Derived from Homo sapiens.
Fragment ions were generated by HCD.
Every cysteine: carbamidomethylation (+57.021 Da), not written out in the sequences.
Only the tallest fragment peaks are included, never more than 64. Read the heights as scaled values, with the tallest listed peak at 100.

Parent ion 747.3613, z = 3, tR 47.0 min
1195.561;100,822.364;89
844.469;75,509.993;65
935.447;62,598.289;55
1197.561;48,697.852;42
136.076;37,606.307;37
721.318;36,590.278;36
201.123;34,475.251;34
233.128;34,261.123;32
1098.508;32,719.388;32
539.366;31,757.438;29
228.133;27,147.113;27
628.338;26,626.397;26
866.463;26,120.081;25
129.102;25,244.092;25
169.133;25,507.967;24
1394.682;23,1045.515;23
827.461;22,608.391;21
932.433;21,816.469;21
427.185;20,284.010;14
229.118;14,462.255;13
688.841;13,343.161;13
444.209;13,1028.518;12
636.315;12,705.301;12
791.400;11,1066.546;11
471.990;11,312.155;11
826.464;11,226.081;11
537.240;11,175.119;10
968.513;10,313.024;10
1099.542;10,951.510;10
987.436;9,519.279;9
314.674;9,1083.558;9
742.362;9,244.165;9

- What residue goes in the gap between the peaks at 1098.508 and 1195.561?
  For a gap of 97.053, the match is proline (P), with residue mass 97.053.

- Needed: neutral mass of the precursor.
  Neutral mass: 2239.062 Da; formula: (m/z − 1.00728) × 3.

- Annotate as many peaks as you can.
  y1 +K 147.113
y2 +P 244.165
y5 +SSG 475.251
y7 +MD 721.318
y8 +T 822.364
y9 +L 935.447
y10 +Y 1098.508
y11 +P 1195.561
y11++ 598.289
b6 590.278
b7 +D 705.301
b9 +IN 932.433
b10 +L 1045.515
y1-H2O 129.102
b3-H2O 244.092
b4-H2O 343.161
internal-VQTD 444.209
immonium Y 136.076

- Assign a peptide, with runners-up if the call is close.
  - SSSVQTDINLPYLTMDSSGPK - high

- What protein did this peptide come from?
  Stress-70 protein, mitochondrial (HSPA9, P38646), residues 320 to 340.

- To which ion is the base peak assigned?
  At m/z 1195.561: y11, corresponding to the last 11 residues (PYLTMDSSGPK), charge 1+.

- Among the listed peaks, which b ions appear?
  b6, b7, b9 and b10.

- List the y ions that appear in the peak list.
  y1, y2, y5, y7, y8, y9, y10 and y11.